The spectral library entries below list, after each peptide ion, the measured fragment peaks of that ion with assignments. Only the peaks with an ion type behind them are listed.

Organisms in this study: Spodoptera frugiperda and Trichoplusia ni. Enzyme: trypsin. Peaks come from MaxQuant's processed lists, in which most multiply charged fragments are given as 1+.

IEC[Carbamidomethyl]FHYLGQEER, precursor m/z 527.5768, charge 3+
110.072   685 imm(H); 120.081   280 imm(F); 133.043   76 imm(C(cam)); 136.076   999 imm(Y); 158.092   72 y1-NH3+; 175.119   315 y1+; 186.088   54 int(GQ); 215.139   381 a2+; 243.133   109 b2+; 285.134   141 int(FH);
290.080   102 int(EC[Carbamidomethyl]); 301.130   113 y5-NH3++; 304.162   254 y2+; 375.166   132 a3+; 433.205   47 y3+; 445.165   182 int(C[Carbamidomethyl]FH); 448.197   48 int(FHY); 574.206   78 int(EC[Carbamidomethyl]FH); 618.284   498 y5+; 731.368   577 y6+;
894.431   735 y7+; 1031.491   512 y8+; 1178.558   76 y9+; 1338.590   98 y10+; 1449.622   121 y11-H2O+; 1467.628   94 y11+
Reliability: very strong, 99%

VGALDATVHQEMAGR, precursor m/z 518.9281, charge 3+
110.072   348 imm(H); 129.066   94 int(GA); 129.102   267 a2+; 157.097   503 b2+; 157.133   135 int(AL-CO); 159.077   74 int(DA-CO); 173.129   43 int(TV-CO); 175.119   145 y1+; 183.113   141 int(TV-H2O); 185.129   46 int(AL);
187.071   69 int(DA); 201.123   48 int(TV); 228.134   263 b3+; 229.118   107 int(LD); 232.140   52 y2+; 242.150   44 int(GAL); 266.125   60 int(HQ); 270.108   119 int(DAT-H2O); 288.119   92 int(DAT); 300.155   93 int(ALD);
303.177   56 y3+; 357.177   61 int(GALD); 434.217   129 y4+; 563.261   175 y5+; 674.292   76 y6-NH3+; 691.318   377 y6+; 828.377   999 y7+; 927.445   253 y8+; 1028.492   221 y9+; 1081.521   52 y10-H2O+;
1099.530   216 y10+; 1197.539   56 y11-NH3+; 1214.557   257 y11+; 1327.643   61 y12+; 1455.703   51 y14+
Reliability: very strong, 99%

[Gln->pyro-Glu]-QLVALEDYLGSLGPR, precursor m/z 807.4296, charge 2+
136.076   77 imm(Y); 143.118   16 int(VA-CO); 157.133   109 int(AL-CO); 171.113   46 int(VA); 175.119   102 y1+; 185.129   96 int(AL); 197.128   24 a2+; 215.139   22 int(LE-CO); 225.124   11 b2+; 243.134   64 int(LE);
245.077   18 int(ED); 255.146   60 y2-NH3+; 272.172   77 y2+; 296.196   207 a3+; 312.167   72 y3-NH3+; 314.172   22 int(ALE); 324.192   999 b3+; 329.192   182 y3+; 358.162   75 int(LED); 367.232   71 a4+;
395.229   704 b4+; 408.141   15 int(EDY); 425.251   16 y4-NH3+; 429.197   69 int(ALED); 442.277   46 y4+; 508.312   132 b5+; 529.309   69 y5+; 586.331   403 y6+; 637.353   20 b6+; 699.414   262 y7+;
752.384   13 b7+; 862.478   373 y8+; 977.503   436 y9+; 1088.540   72 y10-H2O+; 1106.546   625 y10+; 1219.627   199 y11+; 1290.675   22 y12+
Reliability: very strong, 99%

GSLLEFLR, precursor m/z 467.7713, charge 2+
112.087   28 imm(R-NH3); 117.066   84 a2+; 120.081   178 imm(F); 127.050   49 b2-H2O+; 145.061   93 b2+; 158.093   103 y1-NH3+; 173.129   89 int(SL-CO); 175.119   476 y1+; 199.181   185 int(LL-CO); 201.124   43 int(SL);
215.140   59 int(LE-CO); 227.175   68 int(LL); 233.165   62 int(FL-CO); 240.134   445 b3-H2O+; 243.133   89 int(LE); 249.124   26 int(EF-CO); 258.145   123 b3+; 261.160   37 int(FL); 271.177   156 y2-NH3+; 277.118   55 int(EF);
288.203   92 y2+; 390.203   58 int(LEF); 418.244   80 y3-NH3+; 435.272   451 y3+; 458.766   17 parent-H2O++; 503.287   17 int(LLEF); 546.300   137 y4-H2O+; 564.314   927 y4+; 660.370   28 y5-NH3+; 677.398   999 y5+;
790.482   162 y6+
Reliability: very strong, 99%

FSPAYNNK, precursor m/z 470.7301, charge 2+
120.081   999 imm(F); 129.102   273 y1-H2O+; 130.086   60 y1-NH3+; 136.076   126 imm(Y); 141.102   256 int(PA-CO); 147.113   86 y1+; 157.097   43 int(SP-CO); 167.081   37 int(SP-H2O); 169.097   257 int(PA); 185.092   39 int(SP);
207.113   600 a2+; 229.094   32 int(NN); 235.107   161 b2+; 244.129   59 y2-NH3+; 256.129   24 int(SPA); 261.156   150 y2+; 278.114   75 int(YN); 332.161   79 b3+; 349.149   32 int(AYN); 358.172   72 y3-NH3+;
375.199   180 y3+; 446.206   82 int(PAYN); 521.235   45 y4-NH3+; 538.262   320 y4+; 560.245   25 int(PAYNN); 592.273   47 y5-NH3+; 609.299   422 y5+; 689.327   86 y6-NH3+; 706.352   688 y6+
Reliability: very strong, 99%